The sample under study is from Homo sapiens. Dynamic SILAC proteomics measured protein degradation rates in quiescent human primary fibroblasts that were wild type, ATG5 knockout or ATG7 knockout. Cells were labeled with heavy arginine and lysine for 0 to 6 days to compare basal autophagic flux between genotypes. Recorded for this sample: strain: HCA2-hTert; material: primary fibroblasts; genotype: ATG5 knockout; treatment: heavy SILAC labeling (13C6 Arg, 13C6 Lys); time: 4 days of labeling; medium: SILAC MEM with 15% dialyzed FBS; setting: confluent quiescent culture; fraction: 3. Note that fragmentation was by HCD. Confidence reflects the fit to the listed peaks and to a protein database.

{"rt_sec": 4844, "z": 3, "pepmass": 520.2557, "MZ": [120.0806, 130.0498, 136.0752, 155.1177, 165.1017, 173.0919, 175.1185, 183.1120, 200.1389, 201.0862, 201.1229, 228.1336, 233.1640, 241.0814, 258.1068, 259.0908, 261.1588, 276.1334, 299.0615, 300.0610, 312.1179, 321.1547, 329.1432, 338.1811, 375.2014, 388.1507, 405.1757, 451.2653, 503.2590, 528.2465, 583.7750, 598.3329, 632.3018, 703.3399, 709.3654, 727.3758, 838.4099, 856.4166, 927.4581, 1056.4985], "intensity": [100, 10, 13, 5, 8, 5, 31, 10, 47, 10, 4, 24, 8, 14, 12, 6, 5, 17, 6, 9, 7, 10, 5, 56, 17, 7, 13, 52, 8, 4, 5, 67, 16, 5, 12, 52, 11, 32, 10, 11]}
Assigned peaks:
175.1185	y1
338.1811	y2
451.2653	y3
598.3329	y4
727.3758	y5
856.4166	y6
927.4581	y7
1056.4985	y8
228.1336	b2
375.2014	b3
503.2590	b4
632.3018	b5
703.3399	b6
321.1547	y2-NH3
709.3654	y5-H2O
838.4099	y6-H2O
583.7750	y9-H2O++
200.1389	a2
173.0919	EA-CO internal
201.0862	EA internal
233.1640	LF-CO internal
241.0814	EE-H2O internal
258.1068	QE internal
259.0908	EE internal
261.1588	LF internal
276.1334	FQ internal
329.1432	QEA internal
405.1757	FQE internal
120.0806	Imm-F
136.0752	Imm-Y
Top hit: NLFQEAEEFLYR
Reliability: confident
Calculated mass: 1557.7464 Da; Mass error: -0.7 ppm; Share of listed intensity explained: 90%; Protein: Proteasome activator complex subunit 2 (PSME2, Q9UL46); Protein positions: 23-34